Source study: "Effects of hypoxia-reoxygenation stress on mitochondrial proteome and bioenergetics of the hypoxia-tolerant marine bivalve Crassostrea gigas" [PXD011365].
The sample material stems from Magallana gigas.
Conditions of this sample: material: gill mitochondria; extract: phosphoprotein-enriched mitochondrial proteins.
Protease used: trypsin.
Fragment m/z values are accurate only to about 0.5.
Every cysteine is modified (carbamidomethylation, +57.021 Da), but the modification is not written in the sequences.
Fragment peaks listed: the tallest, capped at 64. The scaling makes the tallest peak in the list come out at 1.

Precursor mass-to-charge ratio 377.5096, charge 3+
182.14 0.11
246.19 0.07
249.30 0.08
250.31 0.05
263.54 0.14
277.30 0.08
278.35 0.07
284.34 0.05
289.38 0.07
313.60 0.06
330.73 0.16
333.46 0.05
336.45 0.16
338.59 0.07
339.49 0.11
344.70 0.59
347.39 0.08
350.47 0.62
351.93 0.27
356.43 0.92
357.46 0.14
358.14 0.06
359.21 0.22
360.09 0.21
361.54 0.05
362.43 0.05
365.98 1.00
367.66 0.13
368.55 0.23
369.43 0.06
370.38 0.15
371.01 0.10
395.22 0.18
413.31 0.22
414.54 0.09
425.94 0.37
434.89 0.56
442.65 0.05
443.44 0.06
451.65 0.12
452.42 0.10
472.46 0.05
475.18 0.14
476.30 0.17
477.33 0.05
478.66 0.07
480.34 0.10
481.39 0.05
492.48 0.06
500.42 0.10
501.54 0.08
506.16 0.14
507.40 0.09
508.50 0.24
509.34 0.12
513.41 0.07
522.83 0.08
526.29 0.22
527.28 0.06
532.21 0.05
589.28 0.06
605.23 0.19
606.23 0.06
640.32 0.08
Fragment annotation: 370.38 [y6^2], 395.22 [y3-18], 413.31 [y3], 434.89 [y7^2], 506.16 [b4], 508.50 [y8^2], 526.29 [y4], 527.28 [y4+i], 605.23 [b5], 606.23 [b5+i]
Peptide call: DM[Oxidation]ENVLEHK, almost certain, 99%
Modifications: oxidation on M2 | Molecular formula: C46H75N13O18S | Calculated mass: 1129.5074 Da | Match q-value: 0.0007 | Stretches of unproven order: E7-K9